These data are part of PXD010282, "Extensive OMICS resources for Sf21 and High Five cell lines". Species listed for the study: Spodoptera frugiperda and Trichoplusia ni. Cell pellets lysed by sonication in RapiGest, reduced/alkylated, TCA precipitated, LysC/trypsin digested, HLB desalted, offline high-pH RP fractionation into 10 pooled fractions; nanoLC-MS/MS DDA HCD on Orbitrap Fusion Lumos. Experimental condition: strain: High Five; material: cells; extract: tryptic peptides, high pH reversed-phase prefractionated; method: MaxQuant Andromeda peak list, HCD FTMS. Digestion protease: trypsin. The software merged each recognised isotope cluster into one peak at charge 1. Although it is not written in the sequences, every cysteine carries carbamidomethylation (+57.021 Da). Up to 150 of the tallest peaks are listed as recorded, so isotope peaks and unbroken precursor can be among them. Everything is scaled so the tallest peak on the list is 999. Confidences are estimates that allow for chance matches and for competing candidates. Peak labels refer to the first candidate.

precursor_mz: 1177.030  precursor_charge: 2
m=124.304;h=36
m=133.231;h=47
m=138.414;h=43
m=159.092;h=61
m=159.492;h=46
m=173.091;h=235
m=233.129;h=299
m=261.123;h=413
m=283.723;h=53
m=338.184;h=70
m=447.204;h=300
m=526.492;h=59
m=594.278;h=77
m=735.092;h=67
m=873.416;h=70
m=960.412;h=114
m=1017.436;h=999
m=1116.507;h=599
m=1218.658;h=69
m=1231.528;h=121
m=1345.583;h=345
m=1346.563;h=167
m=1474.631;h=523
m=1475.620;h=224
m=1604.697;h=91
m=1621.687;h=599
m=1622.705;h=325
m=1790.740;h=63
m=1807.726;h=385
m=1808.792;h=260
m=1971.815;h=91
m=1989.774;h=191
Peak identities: y2 at 338.18; y8 at 960.41; y9 at 1017.44; y10 at 1116.51; y11 at 1231.53; y12 at 1345.58; y13 at 1474.63; y14 at 1621.69; b2 at 173.09; y15-NH3 at 1790.74; internal-PY-CO at 233.13; internal-PY at 261.12; internal-PYW at 447.20; immonium W at 159.09
Matches:
* TALPYWFENDVGSNNSGYYR - probable
Modifications: none; Intensity explained: 67%; Cleavages seen: 9 of 19; Source protein: ubiquitinyl hydrolase 1 (LOC113503276, A0A7E5WJG2); Position in protein: 565-584; Protein's organism: Trichoplusia ni; Precursor neutral mass: 2352.045 Da